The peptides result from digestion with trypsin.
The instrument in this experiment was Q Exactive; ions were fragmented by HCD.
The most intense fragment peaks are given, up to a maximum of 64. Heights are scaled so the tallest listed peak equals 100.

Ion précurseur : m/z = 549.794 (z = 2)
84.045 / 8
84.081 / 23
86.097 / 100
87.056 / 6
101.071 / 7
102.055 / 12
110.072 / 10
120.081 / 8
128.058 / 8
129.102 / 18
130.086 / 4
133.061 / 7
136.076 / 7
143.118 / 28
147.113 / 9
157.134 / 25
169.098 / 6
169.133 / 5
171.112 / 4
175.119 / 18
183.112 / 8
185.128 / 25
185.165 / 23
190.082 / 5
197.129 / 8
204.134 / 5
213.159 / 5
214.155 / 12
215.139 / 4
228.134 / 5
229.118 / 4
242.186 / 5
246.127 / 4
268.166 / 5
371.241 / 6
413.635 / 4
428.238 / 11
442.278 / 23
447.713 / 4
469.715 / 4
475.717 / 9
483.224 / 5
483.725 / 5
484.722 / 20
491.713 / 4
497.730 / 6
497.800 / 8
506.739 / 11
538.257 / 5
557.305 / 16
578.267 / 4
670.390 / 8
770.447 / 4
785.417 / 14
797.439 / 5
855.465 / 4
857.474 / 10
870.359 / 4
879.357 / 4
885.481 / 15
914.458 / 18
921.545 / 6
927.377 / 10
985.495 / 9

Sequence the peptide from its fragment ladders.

The precursor m/z of 549.794 at charge 2+ translates to a neutral mass of 1097.573 Da.

y series from the C-terminal end, starting value H2O + H+ (19.018):
y1 175.119: +156.101 = R
y3 371.241: +196.122 = a gap (could be P + V, in either order)
y4 442.278: +71.037 = A
y5 557.305: +115.027 = D
y6 670.390: +113.085 = L/I
y7 785.417: +115.027 = D
y8 914.458: +129.041 = E
y9 985.495: +71.037 = A
The gap from the last y ion to the whole peptide (MH+) is 113.09, which corresponds to L/I

Sequence with mass gaps: LAEDLDA[gap 196.122]R. L = Leu or Ile.

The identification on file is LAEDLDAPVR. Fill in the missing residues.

196.122 = PV (calculated 196.121)
Whole peptide: calculated 1097.572 Da, measured 1097.573.

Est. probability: 99%
Peaks accounted for:
175.119	y1
371.241	y3
442.278	y4
557.305	y5
670.390	y6
785.417	y7
914.458	y8
985.495	y9
185.128	b2
157.134	a2
268.166	APV internal
84.045	imm(E-H2O)
86.097	imm(L/I)
102.055	imm(E)